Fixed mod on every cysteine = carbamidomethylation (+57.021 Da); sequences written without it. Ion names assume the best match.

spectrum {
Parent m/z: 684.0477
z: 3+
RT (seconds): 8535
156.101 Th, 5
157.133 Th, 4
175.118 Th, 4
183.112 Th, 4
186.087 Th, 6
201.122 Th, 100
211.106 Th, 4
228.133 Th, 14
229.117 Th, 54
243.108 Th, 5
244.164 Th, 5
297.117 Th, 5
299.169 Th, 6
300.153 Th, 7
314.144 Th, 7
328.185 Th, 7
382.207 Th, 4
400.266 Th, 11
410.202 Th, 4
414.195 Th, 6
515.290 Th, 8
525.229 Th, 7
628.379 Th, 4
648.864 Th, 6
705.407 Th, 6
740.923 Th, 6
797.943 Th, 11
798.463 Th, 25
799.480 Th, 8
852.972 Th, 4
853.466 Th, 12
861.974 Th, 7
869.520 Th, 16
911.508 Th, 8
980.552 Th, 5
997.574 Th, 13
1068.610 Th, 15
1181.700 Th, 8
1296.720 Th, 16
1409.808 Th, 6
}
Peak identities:
244.16	y2+
400.27	y3+
515.29	y4+
628.38	y5+
869.52	y8+
997.57	y9+
1068.61	y10+
1181.70	y11+
1296.72	y12+
648.86	y12++
1409.81	y13+
705.41	y13++
740.92	y14++
797.94	y15++
861.97	y16++
911.51	y17++
229.12	b2+
328.19	b3+
980.55	y9-NH3+
852.97	y16-H2O++
853.47	y16-NH3++
211.11	b2-H2O+
201.12	a2+
186.09	internal-NA
228.13	internal-VQ
243.11	internal-QN
299.17	internal-NAI
300.15	internal-AID
314.14	internal-QNA
414.20	internal-NAID
Rank 1: DIVQNAIDLAQALGIDRPK
Reliability: 0.99
Modifications: none
Molecular formula: C89H152N26O29
Calculated mass: 2049.1219 Da
Bond coverage: 14 of 18
Protein match: MaoC family protein/phosphate acetyl/butaryl transferase (SPO0115, Q5LWR7)
Protein positions: 313-331
Neutral mass: 2049.121 Da
Order taken from the database: D1-I2, A12-G14, P18-K19

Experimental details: Species in the dataset: Alteromonas macleodii and Ruegeria pomeroyi DSS-3. Conditions of this sample: strain: DSS-3; material: cells; medium: glucose + acetate. The enzyme used for digestion was trypsin. MS used: Orbitrap Fusion.